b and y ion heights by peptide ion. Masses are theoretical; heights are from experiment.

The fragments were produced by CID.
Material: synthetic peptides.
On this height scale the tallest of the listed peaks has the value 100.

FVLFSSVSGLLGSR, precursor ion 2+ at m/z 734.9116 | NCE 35
(247.144, 12) = b2
(262.151, 6) = y2
(319.172, 31) = y3
(360.228, 15) = b3
(394.735, 3) = y8^2
(432.257, 31) = y4
(481.767, 2) = y10^2
(507.297, 11) = b4
(545.341, 11) = y5
(555.301, 2) = y11^2
(594.329, 11) = b5
(602.362, 84) = y6
(611.843, 29) = y12^2
(661.377, 2) = y13^2
(681.361, 7) = b6
(689.394, 100) = y7
(780.429, 15) = b7
(788.462, 25) = y8
(867.461, 14) = b8
(875.495, 39) = y9
(924.483, 3) = b9
(962.527, 67) = y10
(1037.567, 13) = b10
(1109.595, 45) = y11
(1150.651, 22) = b11
(1207.672, 8) = b12
(1222.679, 26) = y12
(1294.704, 4) = b13

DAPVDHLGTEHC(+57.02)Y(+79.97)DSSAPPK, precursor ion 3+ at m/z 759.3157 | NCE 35
(244.166, 11) = y2
(284.124, 6) = b3
(341.218, 56) = y3
(383.193, 6) = b4
(412.255, 6) = y4
(453.719, 6) = b9^2
(498.219, 6) = b5
(499.287, 11) = y5
(552.707, 11) = y9^2
(586.320, 50) = y6
(621.236, 39) = y10^2
(635.278, 6) = b6
(666.786, 28) = b12^2
(685.758, 28) = y11^2
(701.346, 17) = y7
(736.282, 28) = y12^2
(748.362, 28) = b7
(764.792, 6) = y13^2
(788.300, 11) = b13^2
(805.384, 17) = b8
(821.334, 28) = y14^2
(845.814, 22) = b14^2
(889.330, 39) = b15^2
(889.864, 22) = y15^2
(944.376, 28) = y8
(947.377, 83) = y16^2
(968.364, 44) = b17^2
(996.911, 56) = y17^2
(1016.891, 11) = b18^2
(1035.474, 6) = b10
(1045.438, 100) = y18^2
(1104.407, 22) = y9

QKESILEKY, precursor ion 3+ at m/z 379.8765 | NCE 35
(129.084, 4) = b2^2
(182.081, 10) = y1
(220.113, 1) = y3^2
(276.655, 70) = y4^2
(293.663, 35) = b5^2
(310.176, 6) = y2
(333.197, 5) = y5^2
(350.205, 14) = b6^2
(386.203, 1) = b3
(439.219, 53) = y3
(441.234, 2) = y7^2
(473.235, 4) = b4
(478.774, 8) = b8^2
(505.282, 2) = y8^2
(552.303, 100) = y4
(586.320, 13) = b5

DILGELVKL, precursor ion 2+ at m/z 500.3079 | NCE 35
(229.118, 38) = b2
(260.197, 42) = y2
(342.202, 19) = b3
(359.265, 10) = y3
(386.252, 7) = y7^2
(399.224, 5) = b4
(434.761, 69) = b8^2
(442.794, 3) = y8^2
(472.349, 18) = y4
(528.266, 9) = b5
(601.392, 6) = y5
(641.350, 12) = b6
(658.413, 30) = y6
(740.419, 100) = b7
(771.497, 68) = y7
(868.514, 71) = b8

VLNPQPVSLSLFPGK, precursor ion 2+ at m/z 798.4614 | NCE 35
(301.187, 22) = y3
(327.203, 14) = b3
(448.255, 11) = y4
(552.314, 10) = b5
(561.340, 2) = y5
(586.837, 3) = y11^2
(635.364, 87) = y12^2
(648.372, 8) = y6
(649.367, 1) = b6
(692.385, 100) = y13^2
(748.435, 6) = b7
(761.456, 4) = y7
(835.467, 2) = b8
(848.488, 9) = y8
(948.551, 4) = b9
(1035.583, 1) = b10
(1044.609, 71) = y10
(1148.667, 7) = b11
(1172.667, 3) = y11
(1269.720, 81) = y12
(1295.736, 29) = b12
(1383.763, 6) = y13

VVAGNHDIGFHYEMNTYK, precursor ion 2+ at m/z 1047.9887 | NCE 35
(411.224, 6) = y3
(441.246, 3) = b5
(525.267, 11) = y4
(574.286, 2) = b11^2
(578.305, 15) = b6
(656.307, 27) = y5
(693.331, 52) = b7
(720.339, 11) = b13^2
(759.340, 3) = y12^2
(785.350, 31) = y6
(806.416, 45) = b8
(827.870, 23) = y13^2
(842.880, 21) = b15^2
(863.437, 13) = b9
(884.891, 58) = y14^2
(893.404, 24) = b16^2
(913.402, 37) = y15^2
(948.413, 100) = y7
(974.936, 52) = b17^2
(998.455, 10) = y17^2
(1010.505, 34) = b10
(1085.472, 39) = y8
(1147.564, 32) = b11
(1232.541, 16) = y9
(1289.562, 84) = y10
(1310.628, 23) = b12
(1402.646, 69) = y11
(1439.670, 29) = b13
(1517.673, 37) = y12
(1570.711, 18) = b14
(1654.732, 13) = y13
(1684.754, 8) = b15
(1768.775, 3) = y14
(1785.801, 2) = b16
(1825.796, 3) = y15
(1896.833, 2) = y16
(1948.865, 3) = b17

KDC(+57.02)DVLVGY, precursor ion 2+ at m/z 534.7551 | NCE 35
(182.081, 16) = y1
(239.103, 51) = y2
(338.171, 16) = y3
(415.707, 5) = b7^2
(444.218, 6) = b8^2
(451.255, 12) = y4
(519.187, 2) = b4
(550.324, 1) = y5
(618.255, 16) = b5
(731.339, 32) = b6
(825.381, 9) = y7
(830.408, 100) = b7
(887.429, 25) = b8

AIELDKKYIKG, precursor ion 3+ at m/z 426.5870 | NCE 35
(185.128, 8) = b2
(304.692, 1) = y5^2
(314.171, 3) = b3
(368.739, 39) = y6^2
(399.740, 1) = b7^2
(480.282, 3) = y4
(481.271, 1) = b8^2
(482.795, 14) = y8^2
(537.813, 17) = b9^2
(542.282, 11) = b5
(547.316, 100) = y9^2
(601.861, 2) = b10^2
(603.858, 12) = y10^2
(608.377, 2) = y5